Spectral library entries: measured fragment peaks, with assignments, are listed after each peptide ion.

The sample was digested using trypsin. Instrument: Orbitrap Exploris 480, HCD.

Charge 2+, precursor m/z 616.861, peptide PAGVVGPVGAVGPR
100.948 [0.04]
115.087 [0.03]
120.081 [0.04]
127.087 [0.06] (internal GP-CO)
129.103 [0.07]
141.103 [0.21] (a2)
143.118 [0.03]
155.082 [0.06] (internal GP)
169.098 [0.24] (b2)
171.077 [0.04]
175.120 [0.03] (y1)
183.150 [0.03]
200.140 [0.02]
215.140 [0.03]
226.119 [0.47] (b3)
228.135 [0.07] (internal AGV)
232.141 [0.02]
297.193 [0.48] (a4)
325.188 [0.49] (b4)
329.194 [0.03] (y3)
354.214 [0.02]
376.725 [0.03] (y8^2)
382.210 [0.06]
396.262 [0.07] (a5)
414.236 [0.03]
424.257 [0.12] (b5)
453.283 [0.05] (a6)
470.172 [0.02]
481.279 [0.05] (b6)
556.322 [0.08] (y6)
612.312 [0.03]
630.323 [0.07]
752.444 [0.38] (y8)
792.438 [0.02] (y9-NH3)
801.432 [0.03]
809.466 [1.00] (y9)
908.535 [0.85] (y10)
1007.603 [0.06] (y11)
1064.625 [0.31] (y12)
1135.662 [0.15] (y13)
How sure: almost certain, 99%

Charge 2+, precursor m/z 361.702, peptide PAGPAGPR
127.087 [0.04] (internal GP-CO)
141.103 [0.56] (a2)
155.082 [0.03] (internal GP)
169.098 [0.35] (b2)
175.119 [0.03] (y1)
226.119 [0.14] (b3)
249.146 [0.09] (y5^2)
255.146 [0.04] (y2-NH3)
269.162 [0.01]
272.172 [0.02] (y2)
277.656 [0.03] (y6^2)
312.167 [0.04] (y3-NH3)
318.168 [0.06]
329.194 [0.07] (y3)
366.215 [0.01]
400.232 [0.08] (y4)
451.231 [0.01] (b6)
480.259 [0.02] (y5-NH3)
497.285 [0.22] (y5)
520.253 [0.01]
536.296 [0.02]
537.280 [0.05] (y6-NH3)
554.307 [1.00] (y6)
608.318 [0.02] (y7-NH3)
625.344 [0.99] (y7)
635.328 [0.05]
How sure: almost certain, 99%

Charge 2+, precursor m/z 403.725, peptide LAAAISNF
116.071 [0.04]
120.081 [1.00] (imm. F)
129.103 [0.07]
136.076 [0.06]
143.082 [0.07] (internal AA)
143.118 [0.21]
157.134 [0.29] (a2)
159.092 [0.11]
166.087 [0.56] (y1)
175.120 [0.08]
185.129 [0.37] (b2)
200.071 [0.05]
201.124 [0.06] (internal IS)
202.083 [0.14] (internal SN)
206.650 [0.10]
211.145 [0.07]
214.119 [0.16] (internal AAA)
217.098 [0.08]
245.093 [0.07]
246.077 [0.07]
256.166 [0.56] (b3)
263.103 [0.10] (y2-NH3)
280.130 [0.06] (y2)
282.182 [0.06]
286.119 [0.08]
299.209 [0.26] (a4)
304.130 [0.32]
310.646 [0.08]
322.188 [0.09]
325.188 [0.11]
327.204 [0.68] (b4)
343.199 [0.04] (internal AAIS)
350.136 [0.07] (y3-NH3)
369.251 [0.07]
396.225 [0.10]
412.293 [0.09] (a5)
439.232 [0.06]
440.288 [0.08] (b5)
451.232 [0.08]
637.311 [0.22]
How sure: almost certain, 99%